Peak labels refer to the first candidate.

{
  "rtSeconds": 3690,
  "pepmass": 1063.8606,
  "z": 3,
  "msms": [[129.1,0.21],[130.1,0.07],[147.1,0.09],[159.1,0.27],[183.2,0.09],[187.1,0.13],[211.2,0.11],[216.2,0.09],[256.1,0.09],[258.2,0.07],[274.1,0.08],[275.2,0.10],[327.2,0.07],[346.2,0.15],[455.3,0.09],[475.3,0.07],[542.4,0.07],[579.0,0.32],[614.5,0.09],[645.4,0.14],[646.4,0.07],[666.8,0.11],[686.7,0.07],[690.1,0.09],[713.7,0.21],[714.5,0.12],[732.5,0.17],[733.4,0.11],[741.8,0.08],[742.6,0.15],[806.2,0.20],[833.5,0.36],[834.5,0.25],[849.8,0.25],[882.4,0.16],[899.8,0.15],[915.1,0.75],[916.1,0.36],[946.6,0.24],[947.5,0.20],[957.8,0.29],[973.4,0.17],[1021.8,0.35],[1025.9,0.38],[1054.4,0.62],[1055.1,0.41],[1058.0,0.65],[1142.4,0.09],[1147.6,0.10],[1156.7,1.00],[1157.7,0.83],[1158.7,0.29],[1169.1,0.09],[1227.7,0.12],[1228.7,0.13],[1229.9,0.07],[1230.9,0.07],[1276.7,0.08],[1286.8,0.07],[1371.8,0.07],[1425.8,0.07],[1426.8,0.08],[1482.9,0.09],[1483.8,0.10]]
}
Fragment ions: [(129.1, "y1-H2O"), (147.1, "y1"), (159.1, "a2"), (187.1, "b2"), (256.1, "b3-H2O"), (258.2, "y2-NH3"), (274.1, "b3"), (275.2, "y2"), (346.2, "y3"), (475.3, "y4"), (579.0, "y11 2+"), (614.5, "y12 2+"), (645.4, "y6"), (646.4, "y6 isotope"), (713.7, "y14 2+"), (732.5, "y7"), (806.2, "y16 2+"), (833.5, "y8"), (834.5, "y8 isotope"), (849.8, "y17 2+"), (946.6, "y9"), (1058.0, "p-H2O 3+"), (1156.7, "y11"), (1157.7, "y11 isotope"), (1227.7, "y12"), (1425.8, "y14"), (1426.8, "y14 isotope"), (1482.9, "y15"), (1483.8, "y15 isotope")]
Candidates: {"SVSCDSALPSCVQNTSKGPTAPLITSGLEAQK": "very strong"}
Molecular formula: C133H225N37O49S2
Mass error: -2.9 ppm
Explained intensity: 51%
Cleavages seen: 16 of 31
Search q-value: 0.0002
Source protein: Rho GTPase-activating protein 11A (Arhgap11a, Q80Y19)
Location: 845-876
Precursor neutral mass: 3188.560 Da
Residues the ladder does not order: S1-V2, C4-T15, P19-T20, P22-L23, G27-L28

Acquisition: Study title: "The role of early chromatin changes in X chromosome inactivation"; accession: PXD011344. Biological source: Mus musculus. Recorded for this sample: strain: TX1072 female embryonic stem cell line or derived clone; material: embryonic stem cell nuclear extract; extract: anti-FLAG immunoprecipitation, on-bead digest. The proteins underwent trypsin digestion. For these measurements the instrument was Orbitrap Fusion and fragmentation was done by HCD. Fragment m/z values are accurate only to about 0.5.